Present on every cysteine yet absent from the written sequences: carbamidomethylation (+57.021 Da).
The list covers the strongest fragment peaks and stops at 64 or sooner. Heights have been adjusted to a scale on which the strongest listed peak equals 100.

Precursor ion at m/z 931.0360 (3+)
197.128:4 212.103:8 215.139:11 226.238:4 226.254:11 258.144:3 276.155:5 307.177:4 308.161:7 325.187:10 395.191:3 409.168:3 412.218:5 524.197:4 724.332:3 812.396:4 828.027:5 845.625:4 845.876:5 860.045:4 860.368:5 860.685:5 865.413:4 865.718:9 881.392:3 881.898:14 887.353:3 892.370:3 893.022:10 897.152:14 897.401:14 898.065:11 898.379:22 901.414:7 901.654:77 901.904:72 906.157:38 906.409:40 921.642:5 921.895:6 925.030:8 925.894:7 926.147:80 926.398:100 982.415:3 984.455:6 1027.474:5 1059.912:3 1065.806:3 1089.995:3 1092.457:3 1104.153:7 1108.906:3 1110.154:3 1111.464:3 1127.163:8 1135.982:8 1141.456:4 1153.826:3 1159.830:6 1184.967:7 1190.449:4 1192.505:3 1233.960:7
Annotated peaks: 212.103 b2 | 307.177 b3-H2O | 308.161 b3-NH3 | 325.187 b3 | 395.191 b4-NH3 | 412.218 b4 | 724.332 y6 | 893.022 y22^3+ | 898.379 precursor-H3PO4^3+ | 901.414 b8-H2O | 925.030 precursor-H2O^3+ | 982.415 y8 | 1059.912 y18-H3PO4^2+ | 1108.906 y18^2+ | 1111.464 y9 | 1141.456 y19-H3PO4^2+ | 1184.967 y20-H3PO4^2+ | 1190.449 y19^2+ | 1233.960 y20^2+
First choice: NPLSYDTQGRDS(+79.97)S(+79.97)VEEESEHSHK - tentative, 50%; alternatively NPLSYDT(+79.97)QGRDSS(+79.97)VEEESEHSHK - doubtful, 20%; alternatively NPLSYDT(+79.97)QGRDS(+79.97)SVEEESEHSHK - doubtful, 15%
Localization is not certain.

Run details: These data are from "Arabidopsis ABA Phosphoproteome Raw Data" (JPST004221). Derived from Arabidopsis thaliana. Conditions of this sample: strain: Col-0; genotype: wild type; material: root; treatment: abscisic acid (ABA); dose: 50 µM; time: 0 min; extract: phosphopeptide enrichment (HAMMOC). The protein sample was treated with trypsin for digestion. Instrument = Q Exactive; fragmentation = HCD.